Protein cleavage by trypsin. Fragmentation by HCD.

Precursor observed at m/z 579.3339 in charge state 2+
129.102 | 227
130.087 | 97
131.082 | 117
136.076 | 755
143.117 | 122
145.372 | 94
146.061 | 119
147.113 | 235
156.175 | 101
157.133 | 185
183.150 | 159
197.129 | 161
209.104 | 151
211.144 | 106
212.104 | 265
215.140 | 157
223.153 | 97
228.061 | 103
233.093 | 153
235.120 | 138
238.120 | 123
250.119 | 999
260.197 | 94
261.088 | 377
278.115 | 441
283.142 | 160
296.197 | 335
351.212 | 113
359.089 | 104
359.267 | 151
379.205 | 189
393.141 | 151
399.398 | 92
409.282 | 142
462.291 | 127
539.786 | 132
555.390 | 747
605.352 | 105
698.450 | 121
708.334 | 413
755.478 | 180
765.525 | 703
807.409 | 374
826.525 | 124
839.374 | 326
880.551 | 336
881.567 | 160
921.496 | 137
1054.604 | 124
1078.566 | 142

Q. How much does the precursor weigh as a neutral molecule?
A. 1156.653 Da [(m/z − 1.00728) × 2].

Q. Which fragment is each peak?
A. y1 147.11 | y2 260.20 | y3 359.27 | y5 555.39 | y7 765.53 | y8 880.55 | b2 278.12 | b3 393.14 | y1-H2O 129.10 | y1-NH3 130.09 | b2-NH3 261.09 | a2 250.12 | int. PI-CO 183.15 | int. PV 197.13 | int. PI 211.14 | int. PVV 296.20 | int. IPVV 409.28 | imm Y 136.08

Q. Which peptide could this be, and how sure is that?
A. NYDPIPVVLK
Confidence: high, 99%